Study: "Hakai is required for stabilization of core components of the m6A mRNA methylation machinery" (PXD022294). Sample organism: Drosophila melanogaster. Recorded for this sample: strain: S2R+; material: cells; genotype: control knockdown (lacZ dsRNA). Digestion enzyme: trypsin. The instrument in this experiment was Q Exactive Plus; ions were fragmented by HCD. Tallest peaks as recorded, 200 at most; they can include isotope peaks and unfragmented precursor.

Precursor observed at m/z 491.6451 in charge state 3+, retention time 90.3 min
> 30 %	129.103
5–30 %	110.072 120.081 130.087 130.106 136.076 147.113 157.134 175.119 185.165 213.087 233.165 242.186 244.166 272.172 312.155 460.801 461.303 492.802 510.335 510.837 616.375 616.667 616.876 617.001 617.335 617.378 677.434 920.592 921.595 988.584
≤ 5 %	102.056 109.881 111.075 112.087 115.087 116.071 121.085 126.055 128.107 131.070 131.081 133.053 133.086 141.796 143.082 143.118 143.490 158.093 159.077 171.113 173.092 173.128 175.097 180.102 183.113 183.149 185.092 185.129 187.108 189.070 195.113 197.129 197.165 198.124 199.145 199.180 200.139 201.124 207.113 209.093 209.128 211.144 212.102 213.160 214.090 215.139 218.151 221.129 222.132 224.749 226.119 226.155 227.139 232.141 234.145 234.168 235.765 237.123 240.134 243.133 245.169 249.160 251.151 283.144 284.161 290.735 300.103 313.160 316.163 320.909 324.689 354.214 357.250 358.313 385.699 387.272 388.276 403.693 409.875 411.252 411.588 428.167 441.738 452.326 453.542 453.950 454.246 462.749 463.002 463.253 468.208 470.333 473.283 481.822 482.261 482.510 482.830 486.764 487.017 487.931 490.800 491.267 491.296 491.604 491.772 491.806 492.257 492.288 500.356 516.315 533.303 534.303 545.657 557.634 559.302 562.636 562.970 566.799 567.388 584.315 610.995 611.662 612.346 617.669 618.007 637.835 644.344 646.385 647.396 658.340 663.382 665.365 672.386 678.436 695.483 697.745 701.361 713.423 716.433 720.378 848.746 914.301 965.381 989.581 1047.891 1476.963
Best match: LKPDVPQKPLLPK - 99%
Molecular formula: C70H121N17O17
Calculated monoisotopic mass: 1471.9126 Da
Explained intensity: 41%
Backbone bonds with an ion: 10 of 12
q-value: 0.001
Order not shown by the fragments: P3-D4, P6-Q7
Peak labels: y1 (147.113); y2 (244.166); y3 (357.250); y4 (470.333); y5 (567.388); y6 (695.483); y8 (920.592); y8(2+) (460.801); y9(2+) (510.335); y11(2+) (616.375); y11(3+) (411.252); y12(3+) (453.950); b2 (242.186); y1-H2O (129.103); y1-NH3 (130.087); y2-H2O (226.155); y2-NH3 (227.139); y4-H2O (452.326); PDV internal (312.155); PQK internal (354.214); PDVPQK internal (665.365); PQKPLL internal (677.434); y1-H2O isotope (130.106); y2 isotope (245.169); PDV internal isotope (313.160); y11(3+) isotope (411.588); y8(2+) isotope (461.303); y9(2+) isotope (510.837); y11(2+) isotope (616.876); y11(2+) 2nd isotope (617.378); PQKPLL internal isotope (678.436); y8 isotope (921.595)